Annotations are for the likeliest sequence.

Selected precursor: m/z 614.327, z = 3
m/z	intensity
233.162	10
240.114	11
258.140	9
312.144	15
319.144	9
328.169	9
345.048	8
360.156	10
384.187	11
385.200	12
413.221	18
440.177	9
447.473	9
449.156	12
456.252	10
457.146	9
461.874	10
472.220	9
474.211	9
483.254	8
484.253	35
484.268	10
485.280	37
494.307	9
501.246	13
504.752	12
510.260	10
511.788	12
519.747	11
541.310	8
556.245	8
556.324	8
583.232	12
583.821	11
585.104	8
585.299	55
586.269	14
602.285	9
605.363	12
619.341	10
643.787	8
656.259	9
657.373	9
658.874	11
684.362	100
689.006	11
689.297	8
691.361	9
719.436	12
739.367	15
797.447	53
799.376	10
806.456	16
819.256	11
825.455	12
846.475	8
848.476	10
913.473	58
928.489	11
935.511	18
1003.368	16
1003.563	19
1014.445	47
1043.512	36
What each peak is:
m/z 258.140: y2-H2O
m/z 360.156: int(LDM)
m/z 413.221: y3
m/z 484.253: y4
m/z 485.280: b4
m/z 556.324: b5
m/z 585.299: y5
m/z 684.362: y6
m/z 797.447: y7
m/z 913.473: b8
m/z 928.489: y8
m/z 1043.512: y9
Peptide: RLSQAELDMIVTAHEK - confident
Modifications: none
Molecular formula: C78H133N23O26S
Cleavages seen: 9 of 15
Organism: Caulobacter vibrioides
Residues the ladder does not order: R1-Q4, E6-L7, H14-K16

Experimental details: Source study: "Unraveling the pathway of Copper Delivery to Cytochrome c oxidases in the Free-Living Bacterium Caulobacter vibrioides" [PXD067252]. The sample comes from Caulobacter vibrioides NA1000. Experimental condition: strain: NA1000; material: whole cells. The protease here was trypsin. The experiment used timsTOF Pro as its mass spectrometer.